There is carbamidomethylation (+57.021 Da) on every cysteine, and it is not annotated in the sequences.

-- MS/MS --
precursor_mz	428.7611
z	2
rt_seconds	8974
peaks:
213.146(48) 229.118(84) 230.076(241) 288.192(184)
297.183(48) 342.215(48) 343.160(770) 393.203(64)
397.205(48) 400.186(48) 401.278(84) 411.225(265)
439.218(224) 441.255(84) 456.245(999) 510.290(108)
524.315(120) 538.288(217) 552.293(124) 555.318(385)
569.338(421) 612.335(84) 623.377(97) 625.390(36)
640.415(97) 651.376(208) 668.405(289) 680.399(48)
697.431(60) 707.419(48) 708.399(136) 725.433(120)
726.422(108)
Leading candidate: IDNILVGL 99%
Molecular formula: C39H69N9O12 | Theoretical neutral mass: 855.5066 Da | Error: +1.3 ppm | Matched intensity: 67% | Backbone bonds with an ion: 6 of 7 | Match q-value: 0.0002 | Residues whose order the peaks leave open: I1-D2
Annotation:
  288.19 y3
  401.28 y4
  229.12 b2
  343.16 b3
  456.25 b4
  569.34 b5
  668.41 b6
  725.43 b7
  439.22 b4-NH3
  552.29 b5-NH3
  651.38 b6-NH3
  707.42 b7-H2O
  708.40 b7-NH3
  697.43 a7
  230.08 internal DN

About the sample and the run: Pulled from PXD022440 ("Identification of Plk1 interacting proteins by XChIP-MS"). Species sampled: Xenopus laevis. Formaldehyde cross-linked nuclei, sonication, immunoprecipitation with anti-Plk1 or pre-immune serum on protein A Sepharose, short SDS-PAGE, in-gel trypsin digestion; nanoRSLC C18 75 cm, 180 min gradient, TripleTOF 4600, DDA top 20 CID. Protease: trypsin. Run on TripleTOF 4600.